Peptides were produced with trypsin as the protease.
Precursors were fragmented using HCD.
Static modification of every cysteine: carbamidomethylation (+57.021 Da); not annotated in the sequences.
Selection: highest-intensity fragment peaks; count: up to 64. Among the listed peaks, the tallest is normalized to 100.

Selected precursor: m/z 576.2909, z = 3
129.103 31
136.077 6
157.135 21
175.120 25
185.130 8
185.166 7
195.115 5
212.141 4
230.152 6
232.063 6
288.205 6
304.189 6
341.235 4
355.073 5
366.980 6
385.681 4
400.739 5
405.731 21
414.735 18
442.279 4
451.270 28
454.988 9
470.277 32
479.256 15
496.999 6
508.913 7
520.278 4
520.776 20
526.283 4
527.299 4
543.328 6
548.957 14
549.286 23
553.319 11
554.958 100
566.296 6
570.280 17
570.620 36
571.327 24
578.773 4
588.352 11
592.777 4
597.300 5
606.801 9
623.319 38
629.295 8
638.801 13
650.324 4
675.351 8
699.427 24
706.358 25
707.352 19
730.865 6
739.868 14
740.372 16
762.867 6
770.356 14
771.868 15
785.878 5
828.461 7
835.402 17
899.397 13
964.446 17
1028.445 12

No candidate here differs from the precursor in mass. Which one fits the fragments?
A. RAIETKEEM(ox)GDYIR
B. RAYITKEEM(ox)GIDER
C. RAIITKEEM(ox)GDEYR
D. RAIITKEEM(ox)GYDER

RAIETKEEM(ox)GDYIR, candidate A.

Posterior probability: 0.99
Peak annotations:
175.120  y1
288.205  y2
451.270  y3
566.296  y4
623.319  y5
770.356  y6
385.681  y6++
899.397  y7
1028.445  y8
578.773  y9++
629.295  y10++
785.878  y13++
341.235  b3
470.277  b4
571.327  b5
699.427  b6
828.461  b7
414.735  b7++
479.256  b8++
638.801  b11++
706.358  y6-CH4SO
835.402  y7-CH4SO
964.446  y8-CH4SO
597.300  y10-CH4SO++
553.319  b5-H2O
405.731  b7-H2O++
442.279  a4
543.328  a5
554.958  precursor-CH4SO+++
570.280  precursor-H2O+++
570.620  precursor-NH3+++
157.135  int. AI-CO
185.130  int. AI
212.141  int. TK-H2O
230.152  int. TK
136.077  Y immonium